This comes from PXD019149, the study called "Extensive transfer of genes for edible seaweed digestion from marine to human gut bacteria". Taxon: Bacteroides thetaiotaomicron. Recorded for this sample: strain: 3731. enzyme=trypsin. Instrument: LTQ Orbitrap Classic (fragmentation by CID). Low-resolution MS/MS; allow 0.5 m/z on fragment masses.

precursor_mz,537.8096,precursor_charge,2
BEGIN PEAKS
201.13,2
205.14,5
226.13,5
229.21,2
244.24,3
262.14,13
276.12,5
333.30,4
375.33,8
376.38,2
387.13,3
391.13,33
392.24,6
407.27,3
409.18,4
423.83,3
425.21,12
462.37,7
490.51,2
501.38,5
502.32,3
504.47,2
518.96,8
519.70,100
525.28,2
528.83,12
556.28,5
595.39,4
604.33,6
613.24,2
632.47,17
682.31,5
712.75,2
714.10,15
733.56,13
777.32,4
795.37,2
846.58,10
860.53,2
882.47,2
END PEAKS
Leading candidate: EVLTLGSISR
Probability correct: 99%
Could also be: none
Mods: none; Precursor error: -3.2 ppm; Intensity explained: 64%; Stretches of unproven order: E1-V2, S9-R10
Peaks accounted for:
- a2, 201.13
- b2, 229.21
- y2-H2O, 244.24
- y2, 262.14
- y3, 375.33
- y3 M+1, 376.38
- y8++, 423.83
- b4-H2O, 425.21
- y4, 462.37
- y5-H2O, 501.38
- y5, 519.70
- p-H2O++, 528.83
- b5, 556.28
- b6-H2O, 595.39
- y6, 632.47
- y7, 733.56
- y8, 846.58
- b9-H2O, 882.47